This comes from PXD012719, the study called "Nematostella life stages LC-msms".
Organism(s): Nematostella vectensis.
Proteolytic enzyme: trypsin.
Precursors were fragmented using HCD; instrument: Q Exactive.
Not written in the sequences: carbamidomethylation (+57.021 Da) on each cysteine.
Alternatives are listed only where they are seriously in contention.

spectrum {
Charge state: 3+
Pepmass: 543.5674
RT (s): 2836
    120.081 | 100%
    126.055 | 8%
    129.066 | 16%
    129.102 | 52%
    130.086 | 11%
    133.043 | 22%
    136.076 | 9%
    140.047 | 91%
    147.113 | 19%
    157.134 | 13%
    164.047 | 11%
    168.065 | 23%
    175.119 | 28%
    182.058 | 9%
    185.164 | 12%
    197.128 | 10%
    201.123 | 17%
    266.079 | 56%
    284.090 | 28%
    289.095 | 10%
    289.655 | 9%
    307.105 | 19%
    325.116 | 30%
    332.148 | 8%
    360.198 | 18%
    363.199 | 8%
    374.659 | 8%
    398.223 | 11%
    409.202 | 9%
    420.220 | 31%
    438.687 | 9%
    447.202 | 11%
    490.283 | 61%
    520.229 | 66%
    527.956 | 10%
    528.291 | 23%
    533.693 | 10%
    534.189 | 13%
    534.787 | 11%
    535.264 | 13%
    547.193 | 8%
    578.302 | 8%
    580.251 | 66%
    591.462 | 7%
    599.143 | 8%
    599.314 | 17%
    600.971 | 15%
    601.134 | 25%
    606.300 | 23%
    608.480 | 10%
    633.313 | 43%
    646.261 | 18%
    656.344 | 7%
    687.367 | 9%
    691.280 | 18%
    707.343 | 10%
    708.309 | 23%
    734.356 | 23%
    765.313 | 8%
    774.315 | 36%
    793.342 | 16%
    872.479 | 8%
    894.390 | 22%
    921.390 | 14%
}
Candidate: VCRDDQFQCGTSR
Chance of being right: 0.99
Also possible: -
Elemental formula: C63H101N23O24S2
Calculated monoisotopic mass: 1627.6831 Da
Precursor error: -1.7 ppm
Share of listed intensity explained: 28%
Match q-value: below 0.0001
Organism: Nematostella vectensis
Annotated peaks: 120.081 (Imm-F); 580.251 (y(5)); 774.315 (b(6)); 420.220 (y(4)); 175.119 (y(1)); 708.309 (y(6)); 133.043 (Imm-C(cam)); 691.280 (y(6)-NH3); 646.261 (b(5)); 921.390 (b(7)); 363.199 (y(3)); 765.313 (y(12) 2+); 547.193 (internal-CRDD)